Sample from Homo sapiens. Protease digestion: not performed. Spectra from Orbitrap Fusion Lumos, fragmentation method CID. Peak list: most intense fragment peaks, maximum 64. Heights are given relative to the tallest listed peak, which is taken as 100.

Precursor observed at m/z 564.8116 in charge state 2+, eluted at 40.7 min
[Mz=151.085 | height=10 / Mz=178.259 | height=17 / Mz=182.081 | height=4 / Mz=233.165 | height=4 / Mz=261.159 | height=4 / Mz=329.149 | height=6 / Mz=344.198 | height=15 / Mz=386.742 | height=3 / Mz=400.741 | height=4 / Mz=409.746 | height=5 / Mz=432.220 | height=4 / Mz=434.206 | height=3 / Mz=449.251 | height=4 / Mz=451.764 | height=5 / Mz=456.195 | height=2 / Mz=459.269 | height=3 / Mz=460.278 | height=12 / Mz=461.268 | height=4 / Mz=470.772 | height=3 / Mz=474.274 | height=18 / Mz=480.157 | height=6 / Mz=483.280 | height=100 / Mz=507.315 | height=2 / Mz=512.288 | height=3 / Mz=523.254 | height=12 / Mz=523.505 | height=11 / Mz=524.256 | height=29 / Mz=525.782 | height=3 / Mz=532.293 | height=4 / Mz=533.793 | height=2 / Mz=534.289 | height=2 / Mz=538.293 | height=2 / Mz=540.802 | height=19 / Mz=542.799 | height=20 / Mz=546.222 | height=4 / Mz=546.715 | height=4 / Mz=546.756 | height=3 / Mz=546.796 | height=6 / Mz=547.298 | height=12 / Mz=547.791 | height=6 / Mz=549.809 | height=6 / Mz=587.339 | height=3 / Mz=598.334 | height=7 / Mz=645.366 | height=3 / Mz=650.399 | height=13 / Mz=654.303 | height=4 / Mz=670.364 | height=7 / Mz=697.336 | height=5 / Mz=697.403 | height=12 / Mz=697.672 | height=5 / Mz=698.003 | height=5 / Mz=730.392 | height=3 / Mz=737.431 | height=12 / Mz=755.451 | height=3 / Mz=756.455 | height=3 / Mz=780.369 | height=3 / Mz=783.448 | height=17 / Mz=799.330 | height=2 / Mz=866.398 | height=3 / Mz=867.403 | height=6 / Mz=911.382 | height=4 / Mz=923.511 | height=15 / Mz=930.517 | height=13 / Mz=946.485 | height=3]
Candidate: STSRVRLFY 99%
PTMs: none
Molecular formula: C51H81N15O14
Theoretical neutral mass: 1127.6087 Da
Error: -0.1 ppm
Intensity explained: 24%
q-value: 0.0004
Protein match: Retinal rod rhodopsin-sensitive cGMP 3',5'-cyclic phosphodiesterase subunit delta (PDE6D, O43924)
Position in protein: 141-149
Measured neutral mass: 1127.609 Da
Order not shown by the fragments: S1-T2, S3-R4
Assigned peaks:
- y1, 182.081
- y2, 329.149
- b6^2, 344.198
- b7^2, 400.741
- b4, 432.220
- y7^2, 470.772
- b8^2, 474.274
- y8-H2O^2, 512.288
- y4, 598.334
- b6-NH3, 670.364
- y5, 697.403
- b7-NH3, 783.448
- y7-NH3, 923.511
- b8-NH3, 930.517